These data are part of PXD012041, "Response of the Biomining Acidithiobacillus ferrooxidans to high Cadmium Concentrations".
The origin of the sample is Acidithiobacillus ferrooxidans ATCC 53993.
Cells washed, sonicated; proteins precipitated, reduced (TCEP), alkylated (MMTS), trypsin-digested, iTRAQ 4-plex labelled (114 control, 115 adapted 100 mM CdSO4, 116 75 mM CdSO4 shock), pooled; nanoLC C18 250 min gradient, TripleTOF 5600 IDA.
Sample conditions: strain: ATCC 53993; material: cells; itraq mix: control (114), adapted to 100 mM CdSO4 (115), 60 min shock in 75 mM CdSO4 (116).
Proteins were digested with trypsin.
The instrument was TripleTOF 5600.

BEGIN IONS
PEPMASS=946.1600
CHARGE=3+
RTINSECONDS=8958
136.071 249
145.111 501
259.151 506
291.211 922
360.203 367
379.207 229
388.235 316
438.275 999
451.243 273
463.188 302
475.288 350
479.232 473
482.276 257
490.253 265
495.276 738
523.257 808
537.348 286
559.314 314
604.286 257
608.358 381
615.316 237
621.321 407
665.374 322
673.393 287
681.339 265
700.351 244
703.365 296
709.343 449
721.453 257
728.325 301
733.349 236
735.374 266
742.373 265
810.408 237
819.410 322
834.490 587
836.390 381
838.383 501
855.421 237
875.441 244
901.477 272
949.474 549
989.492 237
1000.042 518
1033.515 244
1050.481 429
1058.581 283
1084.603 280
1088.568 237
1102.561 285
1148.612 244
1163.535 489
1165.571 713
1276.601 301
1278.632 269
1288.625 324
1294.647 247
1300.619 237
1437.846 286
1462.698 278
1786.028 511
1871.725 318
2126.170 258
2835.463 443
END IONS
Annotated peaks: 291.211 y1 +K(itraq4); 438.275 y2 +F; 537.348 y3 +V; 475.288 y7 2+; 1437.846 y10 +K(itraq4)DT; 1000.042 y15 2+; 259.151 b1 +(itraq4)-N; 360.203 b2 +T; 523.257 b3 +Y; 709.343 b4 +W; 838.383 b5 +E; 1050.481 b7 +PD; 1148.612 y9-NH3; 495.276 a3; 681.339 a4
Top hit: (itraq4)-NTYWEPDYSVK(itraq4)DTDILAVFK(itraq4) - 0.99
PTMs: an iTRAQ 4-plex tag on the N-terminus, an iTRAQ 4-plex tag on K11 and an iTRAQ 4-plex tag on K20 | Precursor mass error: -4.0 ppm | Matched intensity: 33% | Cleavages seen: 11 of 19 | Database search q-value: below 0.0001 | Residues the ladder does not order: P6-D7, Y8-V10, K11-T13, D14-A17